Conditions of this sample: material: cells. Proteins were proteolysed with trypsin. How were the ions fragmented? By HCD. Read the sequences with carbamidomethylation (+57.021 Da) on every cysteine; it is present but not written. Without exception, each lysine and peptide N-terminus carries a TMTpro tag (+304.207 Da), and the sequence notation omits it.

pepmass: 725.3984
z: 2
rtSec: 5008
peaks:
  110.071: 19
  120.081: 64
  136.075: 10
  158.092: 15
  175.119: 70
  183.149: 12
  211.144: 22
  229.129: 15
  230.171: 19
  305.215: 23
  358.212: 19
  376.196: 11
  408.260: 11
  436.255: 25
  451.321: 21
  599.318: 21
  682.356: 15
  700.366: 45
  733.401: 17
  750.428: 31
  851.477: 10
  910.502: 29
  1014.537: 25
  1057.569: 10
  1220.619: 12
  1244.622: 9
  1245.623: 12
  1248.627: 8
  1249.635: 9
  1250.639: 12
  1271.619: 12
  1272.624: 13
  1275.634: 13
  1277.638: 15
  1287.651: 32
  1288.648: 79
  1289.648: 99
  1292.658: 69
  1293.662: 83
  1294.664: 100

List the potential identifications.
{"MYTPLFFAR": "99%"}

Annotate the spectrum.
120.081 = imm. F | 136.075 = imm. Y | 158.092 = y1-NH3 | 175.119 = y1 | 229.129 = y2-NH3 | 305.215 = intact tag | 358.212 = int PLF | 376.196 = y3-NH3 | 408.260 = a1 | 436.255 = b1 | 599.318 = b2 | 682.356 = b3-H2O | 700.366 = b3 | 733.401 = y6-NH3 | 750.428 = y6 | 851.477 = y7 | 910.502 = b5 | 1014.537 = y8 | 1057.569 = b6

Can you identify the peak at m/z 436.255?
The ion b1 accounts for m/z 436.255: the first residue (M), charge 1+.

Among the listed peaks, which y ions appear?
y1, y6, y7 and y8.

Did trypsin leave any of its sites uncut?
No.